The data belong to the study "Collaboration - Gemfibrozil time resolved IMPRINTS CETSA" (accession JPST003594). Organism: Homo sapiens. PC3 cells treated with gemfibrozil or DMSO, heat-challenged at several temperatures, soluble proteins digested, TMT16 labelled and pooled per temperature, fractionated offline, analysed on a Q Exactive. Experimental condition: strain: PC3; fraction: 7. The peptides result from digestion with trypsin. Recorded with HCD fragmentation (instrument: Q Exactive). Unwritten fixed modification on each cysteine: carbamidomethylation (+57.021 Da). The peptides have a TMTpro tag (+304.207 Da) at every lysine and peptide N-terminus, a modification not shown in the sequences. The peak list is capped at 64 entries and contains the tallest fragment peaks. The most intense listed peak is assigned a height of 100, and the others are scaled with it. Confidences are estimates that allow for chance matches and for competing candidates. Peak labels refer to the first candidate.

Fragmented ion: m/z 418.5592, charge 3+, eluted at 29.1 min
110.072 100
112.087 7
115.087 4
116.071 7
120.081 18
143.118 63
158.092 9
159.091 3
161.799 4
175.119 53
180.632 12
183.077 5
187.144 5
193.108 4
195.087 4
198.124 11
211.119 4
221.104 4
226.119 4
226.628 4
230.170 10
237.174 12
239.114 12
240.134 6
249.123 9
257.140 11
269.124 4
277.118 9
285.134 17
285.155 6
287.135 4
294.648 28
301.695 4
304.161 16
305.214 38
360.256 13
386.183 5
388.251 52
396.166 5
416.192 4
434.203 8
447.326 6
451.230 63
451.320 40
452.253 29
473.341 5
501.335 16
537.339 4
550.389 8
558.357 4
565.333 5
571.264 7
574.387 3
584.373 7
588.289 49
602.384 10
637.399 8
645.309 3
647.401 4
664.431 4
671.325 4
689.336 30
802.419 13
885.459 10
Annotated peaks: 175.119 (y1+); 304.161 (y2+); 451.230 (y3+); 226.119 (y3++); 588.289 (y4+); 294.648 (y4++); 689.336 (y5+); 802.419 (y6+); 452.253 (b1+); 565.333 (b2+); 158.092 (y1-NH3+); 287.135 (y2-NH3+); 434.203 (y3-NH3+); 571.264 (y4-NH3+); 671.325 (y5-H2O+); 501.335 (b2-CH4SO+); 602.384 (b3-CH4SO+); 537.339 (a2+); 211.119 (int(TH-CO)); 221.104 (int(TH-H2O)); 239.114 (int(TH)); 249.123 (int(FE-CO)); 257.140 (int(HF-CO)); 277.118 (int(FE)); 285.134 (int(HF)); 386.183 (int(THF)); 110.072 (imm. H); 112.087 (imm. R-NH3); 120.081 (imm. F); 305.214 (cleaved tag)
Call: M(+15.99)ITHFER 99%
PTMs: oxidation on M1
Formula: C49[13C]7H89N13[15N]2O15S
Precursor error: -0.1 ppm
Intensity explained: 63%
Bonds covered: 6 of 6
From protein: Transmembrane protein 87A (TMEM87A, Q8NBN3)
Residues the ladder does not order: none